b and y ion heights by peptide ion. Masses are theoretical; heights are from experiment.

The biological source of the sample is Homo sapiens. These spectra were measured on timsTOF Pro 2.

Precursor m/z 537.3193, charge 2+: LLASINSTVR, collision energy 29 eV
```
(227.175,0.11) <b2>
(274.187,0.08) <y2>
(298.213,0.03) <b3>
(375.235,0.05) <y3>
(385.245,0.09) <b4>
(462.267,0.15) <y4>
(576.310,0.25) <y5>
(612.372,0.06) <b6>
(689.394,0.20) <y6>
(699.404,0.01) <b7>
(776.426,0.34) <y7>
(800.451,0.06) <b8>
(847.463,1.00) <y8>
(899.520,0.05) <b9>
(960.547,0.06) <y9>
```

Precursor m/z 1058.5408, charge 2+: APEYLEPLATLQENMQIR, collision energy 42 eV
```
(288.203,0.49) <y2>
(461.203,0.64) <b4>
(547.302,0.37) <y4>
(574.287,0.81) <b5>
(703.330,0.79) <b6>
(790.388,0.70) <y6>
(800.383,0.67) <b7>
(913.467,0.43) <b8>
(918.446,0.82) <y7>
(984.504,0.36) <b9>
(1132.578,0.19) <y9>
(1203.615,0.79) <y10>
(1413.752,1.00) <y12>
```

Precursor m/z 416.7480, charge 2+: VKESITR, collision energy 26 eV
```
(228.171,0.03) <b2>
(276.167,0.03) <y2>
(357.213,0.06) <b3>
(389.251,0.05) <y3>
(444.245,0.01) <b4>
(476.283,0.25) <y4>
(557.329,0.02) <b5>
(605.325,1.00) <y5>
(658.377,0.02) <b6>
(733.420,0.25) <y6>
```

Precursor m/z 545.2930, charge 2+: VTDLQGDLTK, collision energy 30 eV
```
(248.160,0.21) <y2>
(316.150,0.15) <b3>
(361.245,0.26) <y3>
(429.234,0.17) <b4>
(533.293,0.50) <y5>
(557.293,0.04) <b5>
(614.314,0.09) <b6>
(661.352,0.67) <y6>
(729.341,0.06) <b7>
(774.436,0.38) <y7>
(842.425,0.14) <b8>
(889.463,1.00) <y8>
(943.473,0.02) <b9>
(990.510,0.62) <y9>
```

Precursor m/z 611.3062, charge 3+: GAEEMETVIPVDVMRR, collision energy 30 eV
```
(387.151,0.45) <b4>
(436.742,0.51) <y7++>
(493.284,0.57) <y8++>
(518.192,0.22) <b5>
(542.818,0.44) <y9++>
(593.342,0.69) <y10++>
(657.864,1.00) <y11++>
(723.384,0.90) <y12++>
(775.424,0.27) <y6>
(787.905,0.99) <y13++>
(829.400,0.32) <b15++>
(852.426,0.48) <y14++>
(872.477,0.30) <y7>
(1084.630,0.17) <y9>
```

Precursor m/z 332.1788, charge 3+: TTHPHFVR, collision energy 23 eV
```
(274.187,0.57) <y2>
(328.187,0.21) <y5++>
(340.162,0.25) <b3>
(396.717,0.34) <y6++>
(421.256,0.72) <y3>
(558.315,0.52) <y4>
(655.367,1.00) <y5>
```

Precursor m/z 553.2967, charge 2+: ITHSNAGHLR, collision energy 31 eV
```
(352.198,0.04) <b3>
(425.262,0.11) <y3>
(439.230,0.21) <b4>
(482.283,0.18) <y4>
(553.273,0.16) <b5>
(553.320,0.16) <y5>
(624.310,0.13) <b6>
(667.363,0.18) <y6>
(681.331,0.24) <b7>
(754.395,1.00) <y7>
(818.390,0.13) <b8>
(891.454,0.16) <y8>
```

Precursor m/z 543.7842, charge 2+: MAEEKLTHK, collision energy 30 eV
```
(203.085,0.07) <b2>
(284.172,0.21) <y2>
(332.127,0.18) <b3>
(385.219,0.21) <y3>
(461.170,0.16) <b4>
(498.303,0.33) <y4>
(589.265,0.11) <b5>
(626.398,0.35) <y5>
(702.349,0.22) <b6>
(755.441,0.53) <y6>
(803.397,0.24) <b7>
(884.484,1.00) <y7>
(940.456,0.20) <b8>
(955.521,0.75) <y8>
```

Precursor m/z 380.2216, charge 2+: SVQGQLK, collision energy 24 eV
```
(260.197,0.12) <y2>
(315.166,0.10) <b3>
(388.255,0.09) <y3>
(445.277,0.29) <y4>
(573.336,1.00) <y5>
(613.330,0.07) <b6>
(672.404,0.06) <y6>
```